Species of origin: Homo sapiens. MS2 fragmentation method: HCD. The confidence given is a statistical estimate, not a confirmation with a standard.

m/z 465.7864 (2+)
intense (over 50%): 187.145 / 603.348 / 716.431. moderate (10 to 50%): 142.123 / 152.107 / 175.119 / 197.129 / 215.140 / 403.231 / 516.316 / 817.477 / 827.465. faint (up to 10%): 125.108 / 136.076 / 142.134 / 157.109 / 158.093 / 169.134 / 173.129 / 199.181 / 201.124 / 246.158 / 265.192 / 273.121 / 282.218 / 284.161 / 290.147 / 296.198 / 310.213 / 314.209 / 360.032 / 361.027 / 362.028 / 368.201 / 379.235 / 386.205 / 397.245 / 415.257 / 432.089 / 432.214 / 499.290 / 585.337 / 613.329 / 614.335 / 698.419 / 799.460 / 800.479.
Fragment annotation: y1 = 175.119; y2 = 290.147; y3 = 403.231; y4 = 516.316; y5 = 603.348; y6 = 716.431; y7 = 817.477; b2 = 215.140; b4 = 415.257; y1-H2O = 157.109; y1-NH3 = 158.093; y2-NH3 = 273.121; y3-NH3 = 386.205; y4-NH3 = 499.290; y5-H2O = 585.337; y6-H2O = 698.419; b2-H2O = 197.129; b3-H2O = 310.213; b4-H2O = 397.245; a2 = 187.145; internal-LS-CO = 173.129; internal-LS = 201.124; internal-LSI-H2O = 296.198; internal-LSI = 314.209
Match: LTLSILDR
Confidence in the match: 99%
Theoretical neutral mass: 929.5546 Da | Neutral mass: 929.558 Da | Residues whose order the peaks leave open: none